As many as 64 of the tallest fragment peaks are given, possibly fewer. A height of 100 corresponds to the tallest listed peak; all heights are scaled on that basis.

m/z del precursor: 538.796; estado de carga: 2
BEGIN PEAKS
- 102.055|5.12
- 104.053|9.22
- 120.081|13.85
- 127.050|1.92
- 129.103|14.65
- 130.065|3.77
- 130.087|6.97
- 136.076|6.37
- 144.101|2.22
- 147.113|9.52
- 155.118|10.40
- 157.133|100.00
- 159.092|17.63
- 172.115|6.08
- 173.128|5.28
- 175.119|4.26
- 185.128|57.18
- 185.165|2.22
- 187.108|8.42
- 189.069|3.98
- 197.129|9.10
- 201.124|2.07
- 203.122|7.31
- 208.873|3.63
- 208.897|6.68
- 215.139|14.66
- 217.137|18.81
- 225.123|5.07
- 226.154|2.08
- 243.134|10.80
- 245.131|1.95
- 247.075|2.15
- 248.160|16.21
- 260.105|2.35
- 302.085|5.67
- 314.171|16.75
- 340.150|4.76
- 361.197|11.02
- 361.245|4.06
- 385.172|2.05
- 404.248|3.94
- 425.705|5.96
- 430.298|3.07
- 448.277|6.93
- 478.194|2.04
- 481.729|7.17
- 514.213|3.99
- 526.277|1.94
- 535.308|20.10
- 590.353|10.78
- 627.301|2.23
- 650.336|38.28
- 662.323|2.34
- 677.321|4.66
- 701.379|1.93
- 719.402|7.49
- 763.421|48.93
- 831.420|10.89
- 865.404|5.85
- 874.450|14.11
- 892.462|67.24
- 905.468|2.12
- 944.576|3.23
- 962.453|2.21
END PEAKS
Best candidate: ALELDSSITK
Probability: 0.99
Other candidates: none close
Chemical formula: C46H81N11O18 | Monoisotopic mass: 1075.5761 Da | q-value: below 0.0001 | Source protein: ABC transporter substrate-binding protein (BSQ49_11385, A0A3S6QRP2) | Organism: Liquorilactobacillus hordei
Peak labels:
147.113	y_1
248.160	y_2
361.245	y_3
448.277	y_4
535.308	y_5
650.336	y_6
763.421	y_7
892.462	y_8
185.128	b_2
314.171	b_3
129.103	y_1-H2O
130.087	y_1-NH3
874.450	y_8-H2O
157.133	a_2
173.128	int SI-CO
197.129	int IT-H2O
201.124	int SI
215.139	int IT
225.123	int LE-H2O
243.134	int LE
102.055	E immonium

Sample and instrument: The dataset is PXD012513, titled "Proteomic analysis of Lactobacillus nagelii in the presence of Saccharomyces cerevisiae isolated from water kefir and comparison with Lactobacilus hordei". Recorded for this sample: organism: Liquorilactobacillus hordei; strain: TMW 1.1822; material: whole culture cells; treatment: none (single culture); time: 10 hour; medium: water kefir medium. Proteolysis was carried out with trypsin. Peptides were fragmented with HCD and the spectra were recorded on Q Exactive HF.